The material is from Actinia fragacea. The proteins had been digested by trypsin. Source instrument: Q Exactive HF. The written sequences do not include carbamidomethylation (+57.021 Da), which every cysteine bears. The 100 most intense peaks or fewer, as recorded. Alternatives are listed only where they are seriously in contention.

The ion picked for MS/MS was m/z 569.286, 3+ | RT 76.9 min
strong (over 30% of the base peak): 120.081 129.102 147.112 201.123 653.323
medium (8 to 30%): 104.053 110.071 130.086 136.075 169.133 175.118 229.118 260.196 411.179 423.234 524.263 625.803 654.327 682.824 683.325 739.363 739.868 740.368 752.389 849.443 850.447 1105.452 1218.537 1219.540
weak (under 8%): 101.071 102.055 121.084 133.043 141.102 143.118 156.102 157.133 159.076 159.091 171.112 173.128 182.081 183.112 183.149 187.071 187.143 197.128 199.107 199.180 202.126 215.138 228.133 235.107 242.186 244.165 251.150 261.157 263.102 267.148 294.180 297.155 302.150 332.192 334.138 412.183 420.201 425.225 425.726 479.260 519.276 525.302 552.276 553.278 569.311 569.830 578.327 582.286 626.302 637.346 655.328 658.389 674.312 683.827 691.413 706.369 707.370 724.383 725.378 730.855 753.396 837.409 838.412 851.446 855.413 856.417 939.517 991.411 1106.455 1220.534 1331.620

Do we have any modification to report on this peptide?
No.

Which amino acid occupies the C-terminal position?
Lysine [K].

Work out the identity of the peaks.
- Imm-E, 102.055
- Imm-M, 104.053
- y1-H2O, 129.102
- y1-NH3, 130.086
- y1, 147.112
- a2, 201.123
- a2+i, 202.126
- b2, 229.118
- y2-H2O, 242.186
- y2, 260.196
- y5, 519.276
- y10(2+), 582.286
- y11(2+), 625.803
- y11(2+)+i, 626.302
- y12-NH3(2+), 674.312
- y12(2+), 682.824
- y12(2+)+i, 683.325
- y12(2+)+2i, 683.827
- y13-NH3(2+), 730.855
- y13(2+), 739.363
- y13(2+)+i, 739.868
- y13(2+)+2i, 740.368
- b12, 1331.620

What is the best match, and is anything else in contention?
{"DILNSIDREMSGDLK": 0.99}
Probable second peptide in the scan: ICHLLSMPVTEFTR (3+), giving y1 175.118, b3 411.179, y3 423.234, b4 524.263, y4 552.276, b5 637.346, y5 653.323, b6 724.383, y6 752.389, y7 849.443, b7 855.413